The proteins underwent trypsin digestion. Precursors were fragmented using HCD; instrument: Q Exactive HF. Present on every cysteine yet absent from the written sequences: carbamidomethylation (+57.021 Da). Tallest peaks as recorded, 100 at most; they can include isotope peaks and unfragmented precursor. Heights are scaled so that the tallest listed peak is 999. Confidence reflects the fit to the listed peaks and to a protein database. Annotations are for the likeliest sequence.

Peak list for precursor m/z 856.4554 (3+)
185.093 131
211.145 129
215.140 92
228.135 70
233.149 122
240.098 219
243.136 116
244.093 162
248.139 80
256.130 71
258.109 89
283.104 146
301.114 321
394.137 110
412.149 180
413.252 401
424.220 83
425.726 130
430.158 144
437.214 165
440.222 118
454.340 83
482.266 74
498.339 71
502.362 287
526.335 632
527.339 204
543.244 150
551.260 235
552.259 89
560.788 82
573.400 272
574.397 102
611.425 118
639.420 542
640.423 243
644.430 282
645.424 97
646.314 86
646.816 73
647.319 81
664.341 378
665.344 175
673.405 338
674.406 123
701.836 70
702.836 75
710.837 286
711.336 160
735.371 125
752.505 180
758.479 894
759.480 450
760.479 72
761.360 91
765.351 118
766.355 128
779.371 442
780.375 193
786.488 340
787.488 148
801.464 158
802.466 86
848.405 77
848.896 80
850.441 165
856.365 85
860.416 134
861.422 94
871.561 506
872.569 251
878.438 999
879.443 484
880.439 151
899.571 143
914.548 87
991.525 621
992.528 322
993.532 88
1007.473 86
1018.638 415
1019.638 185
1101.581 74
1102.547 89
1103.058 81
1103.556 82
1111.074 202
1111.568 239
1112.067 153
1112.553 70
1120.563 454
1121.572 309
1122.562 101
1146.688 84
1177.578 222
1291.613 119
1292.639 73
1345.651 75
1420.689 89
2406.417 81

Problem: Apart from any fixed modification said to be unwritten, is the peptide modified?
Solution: Yes; deamidation on N7.

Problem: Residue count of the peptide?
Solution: The peptide is 23 residues long.

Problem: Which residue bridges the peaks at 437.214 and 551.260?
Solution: A difference of 114.046 is observed; it matches asparagine (N), residue mass 114.043.

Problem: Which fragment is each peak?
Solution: 437.214 b4, 551.260 b5, 664.341 b6, 779.371 b7, 878.438 b8, 991.525 b9, 1120.563 b10, 560.788 b10^2, 1177.578 b11, 1291.613 b12, 646.314 b12^2, 1420.689 b13, 710.837 b13^2, 848.405 b15^2, 761.360 b7-H2O, 860.416 b8-H2O, 1102.547 b10-H2O, 701.836 b13-H2O^2, 766.355 b14-NH3^2, 850.441 parent-H2O^3, 283.104 internal EGN-H2O, 301.114 internal EGN, 430.158 internal EGNE, 552.259 b5+i, 646.816 b12^2+i, 647.319 b12^2+2i, 665.344 b6+i, 711.336 b13^2+i, 780.375 b7+i, 861.422 b8-H2O+i, 879.443 b8+i, 880.439 b8+2i, 992.528 b9+i, 993.532 b9+2i, 1103.556 b10-H2O+i, 1121.572 b10+i

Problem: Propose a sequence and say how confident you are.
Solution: LGEHNIN[+0.9840]VLEGNEQFVNSAKIIK
Certainty: very high, 99%
Lower-ranked matches: none in contention

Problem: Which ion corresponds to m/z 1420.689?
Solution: m/z 1420.689 is assigned as b13, that is, the first 13 residues (LGEHNINVLEGNE), charge 1+.